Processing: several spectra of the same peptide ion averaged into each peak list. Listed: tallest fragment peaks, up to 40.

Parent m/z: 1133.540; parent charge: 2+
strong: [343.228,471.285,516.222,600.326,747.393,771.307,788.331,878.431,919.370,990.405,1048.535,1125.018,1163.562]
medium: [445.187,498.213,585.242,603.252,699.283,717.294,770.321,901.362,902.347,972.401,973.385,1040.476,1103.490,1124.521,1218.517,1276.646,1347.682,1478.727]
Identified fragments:
343.228: y3
445.187: b4
471.285: y5
498.213: b5-18
516.222: b5
585.242: b6-18
600.326: y6
603.252: b6
699.283: b7-18
717.294: b7
747.393: y7
770.321: b8-18
771.307: b8-17
788.331: b8
878.431: y8
901.362: b9-18
902.347: b9-17
919.370: b9
972.401: b10-18
973.385: b10-17
990.405: b10
1040.476: y20^2+
1048.535: y10
1103.490: b11
1124.521: p-18^2+
1125.018: p-17^2+
1163.562: y11
1218.517: b12
1276.646: y12
1347.682: y13
1478.727: y14
Candidates:
  SVEEASNAMALDGIMFEGAPVK 0.99
Modified residues: none | Chemical formula: C97H156N24O34S2 | Bonds covered: 15 of 21 | Residues the ladder does not order: S1-V2, G13-I14, G18-A19, P20-K22

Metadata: Taxonomy: Zea mays. Fragmentation type: CID.